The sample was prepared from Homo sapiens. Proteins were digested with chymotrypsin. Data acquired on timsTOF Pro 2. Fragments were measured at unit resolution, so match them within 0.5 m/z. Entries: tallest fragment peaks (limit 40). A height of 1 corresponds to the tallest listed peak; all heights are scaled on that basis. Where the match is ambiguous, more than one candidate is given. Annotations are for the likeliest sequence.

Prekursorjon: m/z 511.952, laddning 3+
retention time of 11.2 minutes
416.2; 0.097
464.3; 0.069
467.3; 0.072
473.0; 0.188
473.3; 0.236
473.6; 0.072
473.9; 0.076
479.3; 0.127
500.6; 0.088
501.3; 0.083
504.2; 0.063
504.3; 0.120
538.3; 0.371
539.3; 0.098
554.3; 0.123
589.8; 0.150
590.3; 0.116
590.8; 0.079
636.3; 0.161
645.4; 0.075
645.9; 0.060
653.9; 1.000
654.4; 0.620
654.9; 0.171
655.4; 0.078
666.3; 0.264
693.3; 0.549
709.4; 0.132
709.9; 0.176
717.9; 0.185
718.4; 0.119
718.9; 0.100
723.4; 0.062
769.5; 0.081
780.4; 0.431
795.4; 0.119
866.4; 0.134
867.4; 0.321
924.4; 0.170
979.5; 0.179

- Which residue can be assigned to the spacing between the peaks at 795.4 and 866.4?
  Spacing 71.0 -> alanine (A), residue mass 71.0.

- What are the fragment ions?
  y3 +ERY 467.3; y4 +A 538.3; y5 +Q 666.3; y6 +E 795.4; y7 +A 866.4; y8 +L 979.5; y9 2+ +K 554.3; y11 2+ +KA 653.9; y12 2+ +Q 717.9; y10 2+ or b11-H2O 2+ 589.8; y4 isotope 539.3

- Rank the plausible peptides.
  VQKAKLAEQAERY 99%

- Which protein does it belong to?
  14-3-3 protein beta/alpha (YWHAB, P31946), residues 9 to 21 (not unique: other genes encoding it, 1).

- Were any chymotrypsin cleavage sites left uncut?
  Yes, 1: after L6.